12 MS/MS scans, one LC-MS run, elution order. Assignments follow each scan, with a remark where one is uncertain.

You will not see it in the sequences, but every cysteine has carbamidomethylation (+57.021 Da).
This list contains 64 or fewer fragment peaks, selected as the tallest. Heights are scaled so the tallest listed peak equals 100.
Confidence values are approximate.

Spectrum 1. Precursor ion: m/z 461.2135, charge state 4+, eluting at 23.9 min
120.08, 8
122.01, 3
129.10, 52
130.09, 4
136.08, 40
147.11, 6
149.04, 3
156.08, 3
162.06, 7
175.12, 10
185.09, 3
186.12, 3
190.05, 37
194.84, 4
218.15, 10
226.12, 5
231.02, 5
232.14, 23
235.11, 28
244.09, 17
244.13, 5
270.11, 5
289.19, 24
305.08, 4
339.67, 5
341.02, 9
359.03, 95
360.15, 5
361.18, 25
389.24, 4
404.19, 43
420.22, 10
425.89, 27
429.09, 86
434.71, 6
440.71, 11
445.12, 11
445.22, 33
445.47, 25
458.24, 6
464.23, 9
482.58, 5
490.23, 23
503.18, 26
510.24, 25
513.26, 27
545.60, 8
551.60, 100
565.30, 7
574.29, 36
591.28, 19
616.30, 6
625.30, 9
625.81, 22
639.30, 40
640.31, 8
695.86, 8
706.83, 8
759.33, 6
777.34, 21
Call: [+42.0106]-M[+15.9949]DFDKKGGKGETEEGR [firm, 99%]
Peak identities:
120.08, 8 Imm-F
122.01, 3 unknown
129.10, 52 unknown
130.09, 4 unknown
136.08, 40 unknown
147.11, 6 unknown
149.04, 3 unknown
156.08, 3 unknown
162.06, 7 a1
175.12, 10 y1
185.09, 3 unknown
186.12, 3 unknown
190.05, 37 b1
194.84, 4 unknown
218.15, 10 unknown
226.12, 5 unknown
231.02, 5 unknown
232.14, 23 y2
235.11, 28 unknown
244.09, 17 unknown
244.13, 5 unknown
270.11, 5 unknown
289.19, 24 unknown
305.08, 4 b2
339.67, 5 unknown
341.02, 9 unknown
359.03, 95 unknown
360.15, 5 unknown
361.18, 25 y3
389.24, 4 unknown
404.19, 43 unknown
420.22, 10 unknown
425.89, 27 y12+++
429.09, 86 unknown
434.71, 6 unknown
440.71, 11 unknown
445.12, 11 unknown
445.22, 33 precursor-CH4SO++++
445.47, 25 precursor-CH4SO++++ isotope
458.24, 6 unknown
464.23, 9 y13+++
482.58, 5 unknown
490.23, 23 y4
503.18, 26 b4-CH4SO
510.24, 25 y10++
513.26, 27 y14+++
545.60, 8 unknown
551.60, 100 y15+++
565.30, 7 unknown
574.29, 36 y11++
591.28, 19 y5
616.30, 6 unknown
625.30, 9 unknown
625.81, 22 unknown
639.30, 40 unknown
640.31, 8 unknown
695.86, 8 y13++
706.83, 8 unknown
759.33, 6 y7-H2O
777.34, 21 y7

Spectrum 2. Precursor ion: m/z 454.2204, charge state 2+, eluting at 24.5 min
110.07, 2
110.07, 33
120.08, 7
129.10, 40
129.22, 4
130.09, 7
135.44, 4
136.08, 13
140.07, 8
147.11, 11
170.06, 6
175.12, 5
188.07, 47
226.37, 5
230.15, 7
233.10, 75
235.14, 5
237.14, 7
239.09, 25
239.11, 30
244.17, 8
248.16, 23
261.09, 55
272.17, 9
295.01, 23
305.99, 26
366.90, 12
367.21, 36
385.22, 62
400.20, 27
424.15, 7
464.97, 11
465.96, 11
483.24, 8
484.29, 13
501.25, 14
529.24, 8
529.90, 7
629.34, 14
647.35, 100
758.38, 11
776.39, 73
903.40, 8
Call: MEYVHTK [firm, 99%]
Peak identities:
110.07, 2 unknown
110.07, 33 Imm-H
120.08, 7 unknown
129.10, 40 y1-H2O
129.22, 4 unknown
130.09, 7 y1-NH3
135.44, 4 unknown
136.08, 13 Imm-Y
140.07, 8 unknown
147.11, 11 y1
170.06, 6 unknown
175.12, 5 unknown
188.07, 47 unknown
226.37, 5 unknown
230.15, 7 y2-H2O
233.10, 75 a2
235.14, 5 unknown
237.14, 7 VH internal
239.09, 25 unknown
239.11, 30 HT internal
244.17, 8 unknown
248.16, 23 y2
261.09, 55 b2
272.17, 9 unknown
295.01, 23 unknown
305.99, 26 unknown
366.90, 12 unknown
367.21, 36 y3-H2O
385.22, 62 y3
400.20, 27 YVH internal
424.15, 7 b3
464.97, 11 unknown
465.96, 11 unknown
483.24, 8 unknown
484.29, 13 y4
501.25, 14 YVHT internal
529.24, 8 EYVH internal
529.90, 7 unknown
629.34, 14 y5-H2O
647.35, 100 y5
758.38, 11 y6-H2O
776.39, 73 y6
903.40, 8 unknown

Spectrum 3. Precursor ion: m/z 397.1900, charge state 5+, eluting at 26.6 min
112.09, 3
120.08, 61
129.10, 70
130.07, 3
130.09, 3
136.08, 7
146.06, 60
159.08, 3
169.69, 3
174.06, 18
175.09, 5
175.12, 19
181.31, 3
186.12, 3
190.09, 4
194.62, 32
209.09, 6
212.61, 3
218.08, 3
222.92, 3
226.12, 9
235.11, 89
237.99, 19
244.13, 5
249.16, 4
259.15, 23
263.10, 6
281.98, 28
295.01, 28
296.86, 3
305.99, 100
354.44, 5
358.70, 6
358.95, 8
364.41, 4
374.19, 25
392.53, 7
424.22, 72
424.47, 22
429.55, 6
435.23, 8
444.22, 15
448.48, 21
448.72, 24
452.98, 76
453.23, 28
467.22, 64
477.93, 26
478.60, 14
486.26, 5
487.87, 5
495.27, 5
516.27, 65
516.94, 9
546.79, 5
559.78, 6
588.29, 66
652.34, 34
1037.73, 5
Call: [+42.0106]-MDFDKKGGKGETEEGRR [good, 90%]
Peak identities:
112.09, 3 Imm-R-NH3
120.08, 61 Imm-F
129.10, 70 unknown
130.07, 3 unknown
130.09, 3 y3+++
136.08, 7 unknown
146.06, 60 a1
159.08, 3 unknown
169.69, 3 unknown
174.06, 18 b1
175.09, 5 unknown
175.12, 19 y1
181.31, 3 unknown
186.12, 3 KG internal
190.09, 4 unknown
194.62, 32 y3++
209.09, 6 unknown
212.61, 3 unknown
218.08, 3 unknown
222.92, 3 unknown
226.12, 9 unknown
235.11, 89 DF-CO internal
237.99, 19 unknown
244.13, 5 DK internal
249.16, 4 unknown
259.15, 23 y4++
263.10, 6 DF internal
281.98, 28 unknown
295.01, 28 unknown
296.86, 3 unknown
305.99, 100 unknown
354.44, 5 unknown
358.70, 6 unknown
358.95, 8 unknown
364.41, 4 unknown
374.19, 25 y6++
392.53, 7 y11+++
424.22, 72 unknown
424.47, 22 unknown
429.55, 6 unknown
435.23, 8 y12+++
444.22, 15 unknown
448.48, 21 unknown
448.72, 24 unknown
452.98, 76 unknown
453.23, 28 unknown
467.22, 64 y8++
477.93, 26 y13+++
478.60, 14 unknown
486.26, 5 unknown
487.87, 5 unknown
495.27, 5 unknown
516.27, 65 y14+++
516.94, 9 unknown
546.79, 5 unknown
559.78, 6 y10++
588.29, 66 y11++
652.34, 34 y12++
1037.73, 5 unknown

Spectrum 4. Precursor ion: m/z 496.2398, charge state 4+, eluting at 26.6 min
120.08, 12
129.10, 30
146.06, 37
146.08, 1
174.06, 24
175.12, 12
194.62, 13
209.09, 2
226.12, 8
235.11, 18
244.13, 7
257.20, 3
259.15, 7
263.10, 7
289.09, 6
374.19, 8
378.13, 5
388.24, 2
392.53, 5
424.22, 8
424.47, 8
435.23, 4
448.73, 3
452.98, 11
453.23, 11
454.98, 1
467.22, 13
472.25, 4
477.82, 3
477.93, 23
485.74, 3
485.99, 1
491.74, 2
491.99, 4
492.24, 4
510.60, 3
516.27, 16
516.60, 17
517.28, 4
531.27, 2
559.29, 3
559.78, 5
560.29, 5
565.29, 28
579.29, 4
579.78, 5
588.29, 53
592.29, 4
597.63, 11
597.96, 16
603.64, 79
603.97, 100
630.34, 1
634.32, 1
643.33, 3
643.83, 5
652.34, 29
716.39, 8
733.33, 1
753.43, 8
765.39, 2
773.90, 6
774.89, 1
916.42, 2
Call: [+42.0106]-MDFDKKGGKGETEEGRR [firm, 99%]
Peak identities:
120.08, 12 Imm-F
129.10, 30 unknown
146.06, 37 a1
146.08, 1 unknown
174.06, 24 b1
175.12, 12 y1
194.62, 13 y3++
209.09, 2 unknown
226.12, 8 unknown
235.11, 18 DF-CO internal
244.13, 7 DK internal
257.20, 3 KK internal
259.15, 7 y4++
263.10, 7 DF internal
289.09, 6 b2
374.19, 8 y6++
378.13, 5 DFD internal
388.24, 2 y3
392.53, 5 y11+++
424.22, 8 y15++++
424.47, 8 y15++++ isotope
435.23, 4 y12+++
448.73, 3 unknown
452.98, 11 y16++++
453.23, 11 y16++++ isotope
454.98, 1 unknown
467.22, 13 y8++
472.25, 4 unknown
477.82, 3 unknown
477.93, 23 y13+++
485.74, 3 unknown
485.99, 1 unknown
491.74, 2 precursor-H2O++++
491.99, 4 precursor-NH3++++
492.24, 4 precursor-NH3++++ isotope
510.60, 3 unknown
516.27, 16 y14+++
516.60, 17 y14+++ isotope
517.28, 4 y4
531.27, 2 y9++
559.29, 3 unknown
559.78, 5 y10++
560.29, 5 unknown
565.29, 28 y15+++
579.29, 4 y11-H2O++
579.78, 5 y11-NH3++
588.29, 53 y11++
592.29, 4 unknown
597.63, 11 unknown
597.96, 16 unknown
603.64, 79 y16+++
603.97, 100 y16+++ isotope
630.34, 1 unknown
634.32, 1 unknown
643.33, 3 y12-H2O++
643.83, 5 y12-NH3++
652.34, 29 y12++
716.39, 8 y13++
733.33, 1 b13++
753.43, 8 unknown
765.39, 2 y14-NH3++
773.90, 6 y14++
774.89, 1 unknown
916.42, 2 unknown

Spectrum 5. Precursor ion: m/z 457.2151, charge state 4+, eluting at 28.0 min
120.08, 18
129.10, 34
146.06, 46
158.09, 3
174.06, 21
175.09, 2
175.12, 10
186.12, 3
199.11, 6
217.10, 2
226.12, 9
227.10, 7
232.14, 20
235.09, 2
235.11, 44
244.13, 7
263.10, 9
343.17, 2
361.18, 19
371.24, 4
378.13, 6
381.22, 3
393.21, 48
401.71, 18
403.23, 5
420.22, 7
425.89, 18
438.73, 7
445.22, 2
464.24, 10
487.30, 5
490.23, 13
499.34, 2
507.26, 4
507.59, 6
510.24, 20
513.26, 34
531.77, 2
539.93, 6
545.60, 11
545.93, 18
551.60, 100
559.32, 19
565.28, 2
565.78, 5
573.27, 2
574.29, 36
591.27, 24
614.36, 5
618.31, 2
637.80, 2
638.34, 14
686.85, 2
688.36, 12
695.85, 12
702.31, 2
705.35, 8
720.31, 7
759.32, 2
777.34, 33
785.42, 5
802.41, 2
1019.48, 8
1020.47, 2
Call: [+42.0106]-MDFDKKGGKGETEEGR [firm, 99%]
Peak identities:
120.08, 18 Imm-F
129.10, 34 unknown
146.06, 46 a1
158.09, 3 y1-NH3
174.06, 21 b1
175.09, 2 unknown
175.12, 10 y1
186.12, 3 KG internal
199.11, 6 unknown
217.10, 2 unknown
226.12, 9 unknown
227.10, 7 unknown
232.14, 20 y2
235.09, 2 unknown
235.11, 44 DF-CO internal
244.13, 7 DK internal
263.10, 9 DF internal
343.17, 2 y3-H2O
361.18, 19 y3
371.24, 4 KKGG internal
378.13, 6 DFD internal
381.22, 3 unknown
393.21, 48 unknown
401.71, 18 unknown
403.23, 5 unknown
420.22, 7 unknown
425.89, 18 y12+++
438.73, 7 unknown
445.22, 2 unknown
464.24, 10 y13+++
487.30, 5 unknown
490.23, 13 y4
499.34, 2 unknown
507.26, 4 unknown
507.59, 6 unknown
510.24, 20 y10++
513.26, 34 y14+++
531.77, 2 unknown
539.93, 6 unknown
545.60, 11 unknown
545.93, 18 unknown
551.60, 100 y15+++
559.32, 19 unknown
565.28, 2 y11-H2O++
565.78, 5 y11-NH3++
573.27, 2 y5-H2O
574.29, 36 y11++
591.27, 24 y5
614.36, 5 unknown
618.31, 2 unknown
637.80, 2 unknown
638.34, 14 y12++
686.85, 2 y13-H2O++
688.36, 12 unknown
695.85, 12 y13++
702.31, 2 y6-H2O
705.35, 8 unknown
720.31, 7 y6
759.32, 2 y7-H2O
777.34, 33 y7
785.42, 5 unknown
802.41, 2 unknown
1019.48, 8 y10
1020.47, 2 unknown

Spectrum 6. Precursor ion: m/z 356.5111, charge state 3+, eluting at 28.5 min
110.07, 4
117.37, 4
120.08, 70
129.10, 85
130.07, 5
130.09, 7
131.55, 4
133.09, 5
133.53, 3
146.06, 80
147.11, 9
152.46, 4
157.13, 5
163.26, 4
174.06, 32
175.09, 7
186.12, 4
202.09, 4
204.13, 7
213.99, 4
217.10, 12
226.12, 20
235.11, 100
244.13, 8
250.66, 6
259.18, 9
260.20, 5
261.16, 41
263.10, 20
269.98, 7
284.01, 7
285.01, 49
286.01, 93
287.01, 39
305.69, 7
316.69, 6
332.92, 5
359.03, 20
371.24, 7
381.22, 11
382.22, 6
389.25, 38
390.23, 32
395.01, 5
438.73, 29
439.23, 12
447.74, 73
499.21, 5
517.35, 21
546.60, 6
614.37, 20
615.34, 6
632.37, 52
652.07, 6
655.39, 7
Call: [+42.0106]-MDFDKKGGK [firm, 99%]
Peak identities:
110.07, 4 unknown
117.37, 4 unknown
120.08, 70 Imm-F
129.10, 85 y1-H2O
130.07, 5 unknown
130.09, 7 y1-NH3
131.55, 4 unknown
133.09, 5 unknown
133.53, 3 unknown
146.06, 80 a1
147.11, 9 y1
152.46, 4 unknown
157.13, 5 unknown
163.26, 4 unknown
174.06, 32 b1
175.09, 7 unknown
186.12, 4 y2-H2O
202.09, 4 unknown
204.13, 7 y2
213.99, 4 unknown
217.10, 12 unknown
226.12, 20 unknown
235.11, 100 DF-CO internal
244.13, 8 y3-NH3
250.66, 6 y5-NH3++
259.18, 9 y5++
260.20, 5 unknown
261.16, 41 y3
263.10, 20 DF internal
269.98, 7 unknown
284.01, 7 unknown
285.01, 49 unknown
286.01, 93 unknown
287.01, 39 unknown
305.69, 7 unknown
316.69, 6 y6++
332.92, 5 unknown
359.03, 20 unknown
371.24, 7 y4-H2O
381.22, 11 y7-H2O++
382.22, 6 unknown
389.25, 38 y4
390.23, 32 y7++
395.01, 5 unknown
438.73, 29 y8-H2O++
439.23, 12 y8-NH3++
447.74, 73 y8++
499.21, 5 unknown
517.35, 21 y5
546.60, 6 unknown
614.37, 20 y6-H2O
615.34, 6 y6-NH3
632.37, 52 y6
652.07, 6 unknown
655.39, 7 unknown

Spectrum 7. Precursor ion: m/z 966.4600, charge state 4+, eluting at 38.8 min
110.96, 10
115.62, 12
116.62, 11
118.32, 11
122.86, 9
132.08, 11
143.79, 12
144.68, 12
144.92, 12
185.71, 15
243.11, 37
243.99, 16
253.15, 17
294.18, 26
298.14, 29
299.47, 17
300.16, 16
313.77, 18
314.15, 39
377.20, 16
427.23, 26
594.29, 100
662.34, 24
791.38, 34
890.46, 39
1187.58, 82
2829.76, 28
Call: NQALNSTNGELNADDPTAGHSNAPITAPAEVEVADETK selected as M+1 [tentative, 50%]
Peak identities:
110.96, 10 unknown
115.62, 12 unknown
116.62, 11 unknown
118.32, 11 unknown
122.86, 9 unknown
132.08, 11 unknown
143.79, 12 unknown
144.68, 12 unknown
144.92, 12 unknown
185.71, 15 unknown
243.11, 37 b2
243.99, 16 unknown
253.15, 17 unknown
294.18, 26 unknown
298.14, 29 PAE internal
299.47, 17 unknown
300.16, 16 GEL internal
313.77, 18 unknown
314.15, 39 b3
377.20, 16 y3
427.23, 26 b4
594.29, 100 y11++
662.34, 24 y6
791.38, 34 y7
890.46, 39 y8
1187.58, 82 y11
2829.76, 28 unknown

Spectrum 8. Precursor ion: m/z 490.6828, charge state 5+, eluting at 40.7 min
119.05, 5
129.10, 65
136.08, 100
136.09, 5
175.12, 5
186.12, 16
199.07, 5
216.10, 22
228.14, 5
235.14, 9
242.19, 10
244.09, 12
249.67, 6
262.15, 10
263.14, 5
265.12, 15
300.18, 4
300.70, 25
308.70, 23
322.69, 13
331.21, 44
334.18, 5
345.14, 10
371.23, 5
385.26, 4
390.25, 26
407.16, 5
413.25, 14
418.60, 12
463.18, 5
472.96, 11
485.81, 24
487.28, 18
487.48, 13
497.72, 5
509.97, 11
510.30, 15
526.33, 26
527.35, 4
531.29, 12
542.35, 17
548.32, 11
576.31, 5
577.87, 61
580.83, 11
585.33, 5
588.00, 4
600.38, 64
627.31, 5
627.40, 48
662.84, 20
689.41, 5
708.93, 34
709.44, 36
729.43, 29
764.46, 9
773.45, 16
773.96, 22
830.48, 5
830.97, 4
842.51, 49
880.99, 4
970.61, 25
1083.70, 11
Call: LGKNLYTNEYVAIKLEPIKSR [firm, 99%]
Peak identities:
119.05, 5 unknown
129.10, 65 unknown
136.08, 100 Imm-Y
136.09, 5 unknown
175.12, 5 y1
186.12, 16 GK internal
199.07, 5 unknown
216.10, 22 TN internal
228.14, 5 NL internal
235.14, 9 YV-CO internal
242.19, 10 IK internal
244.09, 12 NE internal
249.67, 6 unknown
262.15, 10 y2
263.14, 5 YV internal
265.12, 15 YT internal
300.18, 4 unknown
300.70, 25 y5++
308.70, 23 unknown
322.69, 13 unknown
331.21, 44 unknown
334.18, 5 YVA internal
345.14, 10 TNE internal
371.23, 5 KLE internal
385.26, 4 a4
390.25, 26 y3
407.16, 5 NEY internal
413.25, 14 b4
418.60, 12 y11+++
463.18, 5 unknown
472.96, 11 y12+++
485.81, 24 y8++
487.28, 18 precursor-NH3^5
487.48, 13 precursor-NH3^5 isotope
497.72, 5 unknown
509.97, 11 unknown
510.30, 15 unknown
526.33, 26 b5
527.35, 4 unknown
531.29, 12 unknown
542.35, 17 y9++
548.32, 11 unknown
576.31, 5 unknown
577.87, 61 y10++
580.83, 11 unknown
585.33, 5 unknown
588.00, 4 unknown
600.38, 64 y5
627.31, 5 unknown
627.40, 48 y11++
662.84, 20 unknown
689.41, 5 b6
708.93, 34 y12++
709.44, 36 unknown
729.43, 29 y6
764.46, 9 y13-H2O++
773.45, 16 y13++
773.96, 22 y13++ isotope
830.48, 5 y14++
830.97, 4 unknown
842.51, 49 y7
880.99, 4 y15++
970.61, 25 y8
1083.70, 11 y9

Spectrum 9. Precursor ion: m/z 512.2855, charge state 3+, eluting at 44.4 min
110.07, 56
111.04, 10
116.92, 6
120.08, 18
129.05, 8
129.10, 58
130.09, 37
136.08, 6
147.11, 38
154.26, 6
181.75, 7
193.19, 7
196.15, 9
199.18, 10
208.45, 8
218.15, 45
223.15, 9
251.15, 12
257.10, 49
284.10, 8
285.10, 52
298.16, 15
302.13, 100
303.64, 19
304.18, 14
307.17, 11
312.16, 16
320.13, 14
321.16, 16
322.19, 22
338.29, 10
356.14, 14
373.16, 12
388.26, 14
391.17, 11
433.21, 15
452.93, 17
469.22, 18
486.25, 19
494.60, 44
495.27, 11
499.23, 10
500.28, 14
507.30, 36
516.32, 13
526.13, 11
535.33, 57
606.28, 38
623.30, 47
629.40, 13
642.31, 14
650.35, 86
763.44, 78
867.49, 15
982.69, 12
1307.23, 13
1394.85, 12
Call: [+43.0058]-EHVIHIIDFGLAK [firm, 98%]
Peak identities:
110.07, 56 Imm-H
111.04, 10 unknown
116.92, 6 unknown
120.08, 18 Imm-F
129.05, 8 unknown
129.10, 58 y1-H2O
130.09, 37 y1-NH3
136.08, 6 unknown
147.11, 38 y1
154.26, 6 unknown
181.75, 7 unknown
193.19, 7 unknown
196.15, 9 unknown
199.18, 10 unknown
208.45, 8 unknown
218.15, 45 y2
223.15, 9 unknown
251.15, 12 unknown
257.10, 49 unknown
284.10, 8 unknown
285.10, 52 unknown
298.16, 15 unknown
302.13, 100 unknown
303.64, 19 unknown
304.18, 14 unknown
307.17, 11 unknown
312.16, 16 unknown
320.13, 14 DFG internal
321.16, 16 b5-H2O++
322.19, 22 unknown
338.29, 10 unknown
356.14, 14 unknown
373.16, 12 unknown
388.26, 14 y4
391.17, 11 b3-H2O
433.21, 15 IDFG internal
452.93, 17 unknown
469.22, 18 unknown
486.25, 19 unknown
494.60, 44 unknown
495.27, 11 unknown
499.23, 10 unknown
500.28, 14 unknown
507.30, 36 y9++
516.32, 13 unknown
526.13, 11 unknown
535.33, 57 y5
606.28, 38 unknown
623.30, 47 unknown
629.40, 13 unknown
642.31, 14 unknown
650.35, 86 y6
763.44, 78 y7
867.49, 15 b7-H2O
982.69, 12 unknown
1307.23, 13 unknown
1394.85, 12 unknown

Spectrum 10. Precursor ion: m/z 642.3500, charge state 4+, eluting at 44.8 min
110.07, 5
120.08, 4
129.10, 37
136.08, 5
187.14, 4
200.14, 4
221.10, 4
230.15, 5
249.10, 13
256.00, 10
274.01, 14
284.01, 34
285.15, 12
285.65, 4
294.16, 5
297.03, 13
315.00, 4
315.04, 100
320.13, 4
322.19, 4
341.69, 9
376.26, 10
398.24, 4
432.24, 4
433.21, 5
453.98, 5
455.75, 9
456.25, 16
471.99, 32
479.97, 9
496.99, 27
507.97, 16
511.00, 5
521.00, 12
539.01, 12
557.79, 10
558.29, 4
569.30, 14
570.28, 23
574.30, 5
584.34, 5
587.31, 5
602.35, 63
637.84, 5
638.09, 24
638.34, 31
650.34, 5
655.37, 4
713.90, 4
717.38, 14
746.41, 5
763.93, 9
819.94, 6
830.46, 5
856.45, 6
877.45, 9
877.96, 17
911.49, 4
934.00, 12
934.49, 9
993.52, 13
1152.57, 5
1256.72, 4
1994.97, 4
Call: QHAIHIIDFGLAKEYIDPETKK [good, 90%]
Peak identities:
110.07, 5 Imm-H
120.08, 4 Imm-F
129.10, 37 y1-H2O
136.08, 5 Imm-Y
187.14, 4 unknown
200.14, 4 AK internal
221.10, 4 unknown
230.15, 5 TK internal
249.10, 13 b2-NH3
256.00, 10 unknown
274.01, 14 unknown
284.01, 34 unknown
285.15, 12 b5-H2O++
285.65, 4 b5-NH3++
294.16, 5 b5++
297.03, 13 unknown
315.00, 4 unknown
315.04, 100 unknown
320.13, 4 b3-NH3
322.19, 4 HAI internal
341.69, 9 b6-H2O++
376.26, 10 y3
398.24, 4 b7-H2O++
432.24, 4 b4-H2O
433.21, 5 b4-NH3
453.98, 5 unknown
455.75, 9 b8-H2O++
456.25, 16 b8-NH3++
471.99, 32 unknown
479.97, 9 unknown
496.99, 27 unknown
507.97, 16 unknown
511.00, 5 unknown
521.00, 12 unknown
539.01, 12 unknown
557.79, 10 b10-H2O++
558.29, 4 b10-NH3++
569.30, 14 b5-H2O
570.28, 23 b5-NH3
574.30, 5 unknown
584.34, 5 y5-H2O
587.31, 5 b5
602.35, 63 y5
637.84, 5 precursor-H2O++++
638.09, 24 precursor-NH3++++
638.34, 31 precursor-NH3++++ isotope
650.34, 5 b12-NH3++
655.37, 4 unknown
713.90, 4 b13-H2O++
717.38, 14 y6
746.41, 5 y13++
763.93, 9 unknown
819.94, 6 y14++
830.46, 5 y7
856.45, 6 unknown
877.45, 9 y15++
877.96, 17 y15++ isotope
911.49, 4 b8-NH3
934.00, 12 y16++
934.49, 9 unknown
993.52, 13 y8
1152.57, 5 unknown
1256.72, 4 unknown
1994.97, 4 unknown

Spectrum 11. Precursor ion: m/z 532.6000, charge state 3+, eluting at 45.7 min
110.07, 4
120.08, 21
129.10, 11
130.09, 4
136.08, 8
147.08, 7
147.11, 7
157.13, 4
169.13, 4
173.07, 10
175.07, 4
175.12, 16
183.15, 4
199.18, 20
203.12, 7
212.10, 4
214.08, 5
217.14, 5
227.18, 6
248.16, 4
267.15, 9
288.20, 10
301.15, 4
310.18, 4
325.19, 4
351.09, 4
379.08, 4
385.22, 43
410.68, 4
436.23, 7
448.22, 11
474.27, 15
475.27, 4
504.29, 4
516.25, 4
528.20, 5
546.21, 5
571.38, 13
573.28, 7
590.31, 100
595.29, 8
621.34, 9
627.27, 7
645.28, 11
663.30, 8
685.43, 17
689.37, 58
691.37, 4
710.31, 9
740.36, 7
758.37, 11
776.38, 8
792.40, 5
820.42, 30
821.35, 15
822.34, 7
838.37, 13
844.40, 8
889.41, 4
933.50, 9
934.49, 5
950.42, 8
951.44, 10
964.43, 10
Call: SSGTSSGVLMVGPNFR [firm, 99%]
Peak identities:
110.07, 4 unknown
120.08, 21 Imm-F
129.10, 11 unknown
130.09, 4 unknown
136.08, 8 unknown
147.08, 7 a2
147.11, 7 unknown
157.13, 4 unknown
169.13, 4 unknown
173.07, 10 unknown
175.07, 4 b2
175.12, 16 y1
183.15, 4 unknown
199.18, 20 unknown
203.12, 7 unknown
212.10, 4 PN internal
214.08, 5 b3-H2O
217.14, 5 unknown
227.18, 6 unknown
248.16, 4 unknown
267.15, 9 y4++
288.20, 10 unknown
301.15, 4 unknown
310.18, 4 unknown
325.19, 4 unknown
351.09, 4 unknown
379.08, 4 unknown
385.22, 43 unknown
410.68, 4 unknown
436.23, 7 y3
448.22, 11 unknown
474.27, 15 unknown
475.27, 4 unknown
504.29, 4 unknown
516.25, 4 y4-NH3
528.20, 5 unknown
546.21, 5 b7-H2O
571.38, 13 unknown
573.28, 7 y5-NH3
590.31, 100 y5
595.29, 8 unknown
621.34, 9 unknown
627.27, 7 unknown
645.28, 11 b8-H2O
663.30, 8 b8
685.43, 17 unknown
689.37, 58 y6
691.37, 4 unknown
710.31, 9 unknown
740.36, 7 unknown
758.37, 11 b9-H2O
776.38, 8 b9
792.40, 5 unknown
820.42, 30 y7
821.35, 15 unknown
822.34, 7 unknown
838.37, 13 unknown
844.40, 8 unknown
889.41, 4 b10-H2O
933.50, 9 y8
934.49, 5 unknown
950.42, 8 unknown
951.44, 10 unknown
964.43, 10 unknown

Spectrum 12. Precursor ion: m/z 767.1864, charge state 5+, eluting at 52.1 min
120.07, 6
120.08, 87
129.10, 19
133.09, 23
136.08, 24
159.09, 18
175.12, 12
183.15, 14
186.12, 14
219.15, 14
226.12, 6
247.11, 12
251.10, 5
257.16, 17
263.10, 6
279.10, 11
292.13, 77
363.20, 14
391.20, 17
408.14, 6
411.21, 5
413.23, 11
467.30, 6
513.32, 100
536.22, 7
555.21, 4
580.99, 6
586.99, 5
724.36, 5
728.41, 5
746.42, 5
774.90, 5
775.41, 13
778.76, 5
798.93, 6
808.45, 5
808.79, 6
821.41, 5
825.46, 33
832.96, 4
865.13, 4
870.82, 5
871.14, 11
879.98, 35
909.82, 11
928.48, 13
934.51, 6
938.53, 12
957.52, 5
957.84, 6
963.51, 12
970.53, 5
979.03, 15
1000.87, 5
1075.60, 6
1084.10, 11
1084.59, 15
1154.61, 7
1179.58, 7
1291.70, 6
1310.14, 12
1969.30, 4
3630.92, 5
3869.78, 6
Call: SGFVFDYEYDWAGKPLPTPIGTVHTDLPSQPQLR [good, 90%]
Peak identities:
120.07, 6 unknown
120.08, 87 Imm-F
129.10, 19 unknown
133.09, 23 unknown
136.08, 24 Imm-Y
159.09, 18 Imm-W
175.12, 12 y1
183.15, 14 unknown
186.12, 14 GK internal
219.15, 14 unknown
226.12, 6 QP internal
247.11, 12 unknown
251.10, 5 DY-CO internal
257.16, 17 y4++
263.10, 6 FD internal
279.10, 11 DY internal
292.13, 77 b3
363.20, 14 a4
391.20, 17 b4
408.14, 6 DYE internal
411.21, 5 unknown
413.23, 11 y7++
467.30, 6 unknown
513.32, 100 y4
536.22, 7 YDWA internal
555.21, 4 FDYE internal
580.99, 6 unknown
586.99, 5 y16+++
724.36, 5 unknown
728.41, 5 y6
746.42, 5 unknown
774.90, 5 y14++
775.41, 13 unknown
778.76, 5 unknown
798.93, 6 unknown
808.45, 5 y23+++
808.79, 6 unknown
821.41, 5 unknown
825.46, 33 y7
832.96, 4 unknown
865.13, 4 unknown
870.82, 5 unknown
871.14, 11 unknown
879.98, 35 y16++
909.82, 11 unknown
928.48, 13 unknown
934.51, 6 unknown
938.53, 12 y8
957.52, 5 unknown
957.84, 6 unknown
963.51, 12 unknown
970.53, 5 unknown
979.03, 15 y18++
1000.87, 5 unknown
1075.60, 6 y20-NH3++
1084.10, 11 y20++
1084.59, 15 unknown
1154.61, 7 y10
1179.58, 7 unknown
1291.70, 6 unknown
1310.14, 12 unknown
1969.30, 4 unknown
3630.92, 5 unknown
3869.78, 6 unknown

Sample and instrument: Sample species: Homo sapiens. Digestion enzyme: trypsin. Fragmentation type: HCD.